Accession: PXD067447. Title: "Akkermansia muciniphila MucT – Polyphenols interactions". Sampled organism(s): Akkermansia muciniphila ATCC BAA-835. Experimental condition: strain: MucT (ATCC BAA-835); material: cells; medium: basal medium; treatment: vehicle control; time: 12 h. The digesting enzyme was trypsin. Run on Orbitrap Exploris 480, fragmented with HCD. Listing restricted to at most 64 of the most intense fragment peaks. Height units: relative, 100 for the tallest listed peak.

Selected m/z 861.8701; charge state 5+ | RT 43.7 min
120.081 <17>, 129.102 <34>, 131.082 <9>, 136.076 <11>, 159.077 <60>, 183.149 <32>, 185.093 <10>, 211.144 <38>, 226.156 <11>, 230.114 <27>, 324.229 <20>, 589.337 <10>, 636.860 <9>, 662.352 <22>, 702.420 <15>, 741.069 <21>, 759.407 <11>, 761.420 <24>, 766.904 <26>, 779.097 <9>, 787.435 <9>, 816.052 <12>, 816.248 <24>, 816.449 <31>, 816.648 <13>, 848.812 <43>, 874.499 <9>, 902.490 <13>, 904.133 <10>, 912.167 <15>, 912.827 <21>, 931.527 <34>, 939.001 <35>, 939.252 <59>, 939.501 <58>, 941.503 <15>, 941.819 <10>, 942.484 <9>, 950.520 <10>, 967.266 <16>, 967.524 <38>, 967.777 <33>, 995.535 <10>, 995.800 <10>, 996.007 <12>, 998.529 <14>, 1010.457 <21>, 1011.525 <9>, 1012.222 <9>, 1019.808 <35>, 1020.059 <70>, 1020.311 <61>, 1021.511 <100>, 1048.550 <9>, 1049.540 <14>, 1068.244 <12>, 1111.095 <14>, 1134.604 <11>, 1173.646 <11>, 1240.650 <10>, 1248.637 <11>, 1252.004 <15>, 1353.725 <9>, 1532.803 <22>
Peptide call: TGAPILPLFRTNYGVPKPDKNKEHVPFDEIGIVWESIK, probability 90%
Modified residues: none
Formula: C201H310N50O55
Error: +3.3 ppm
Share of listed intensity explained: 31%
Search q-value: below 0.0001
Assignments: 159.077 b2, 129.102 y1-H2O, 931.527 y8, 816.449 y35^5+ 2nd isotope, 230.114 b3, 766.904 y13^2+, 816.248 y35^5+ isotope, 761.420 y6, 662.352 y5, 1532.803 y13, 324.229 internal PIL, 120.081 F immonium, 902.490 y23^3+, 816.648 y35^5+ 3rd isotope, 816.052 y35^5+, 1134.604 y19^2+, 1173.646 y10, 136.076 Y immonium, 1240.650 y21^2+, 874.499 y7, 131.082 a2